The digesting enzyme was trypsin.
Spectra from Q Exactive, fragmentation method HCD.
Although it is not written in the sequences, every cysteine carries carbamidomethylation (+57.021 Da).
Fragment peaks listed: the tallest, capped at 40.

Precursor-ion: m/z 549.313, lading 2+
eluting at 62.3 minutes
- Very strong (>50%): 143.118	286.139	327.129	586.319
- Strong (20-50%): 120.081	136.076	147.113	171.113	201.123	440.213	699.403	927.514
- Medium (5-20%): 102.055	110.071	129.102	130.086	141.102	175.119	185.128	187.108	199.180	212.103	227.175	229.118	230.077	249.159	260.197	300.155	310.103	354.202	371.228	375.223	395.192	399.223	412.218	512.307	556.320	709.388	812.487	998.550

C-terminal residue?
K, that is, lysine.

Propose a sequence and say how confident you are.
{"VADLLPNDIK": 0.99}

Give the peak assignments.
586.319 -> y(5); 327.129 -> internal-PND; 286.139 -> b(3); 143.118 -> a(2); 171.113 -> b(2); 927.514 -> y(8); 201.123 -> internal-DL-CO; 699.403 -> y(6); 440.213 -> internal-LPND; 147.113 -> y(1); 129.102 -> y(1)-H2O; 260.197 -> y(2); 212.103 -> internal-PN; 300.155 -> internal-ADL; 130.086 -> y(1)-NH3; 812.487 -> y(7); 229.118 -> internal-DL; 998.550 -> y(9); 399.223 -> b(4); 371.228 -> a(4); 199.180 -> internal-LL-CO; 375.223 -> y(3); 512.307 -> b(5); 227.175 -> internal-LL; 230.077 -> internal-ND

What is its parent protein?
Bm3455, isoform b (Bm3455, A0A1I9GCS5), residues 884 to 893; the same sequence is also encoded elsewhere (other genes: 3).

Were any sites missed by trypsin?
Count: 0.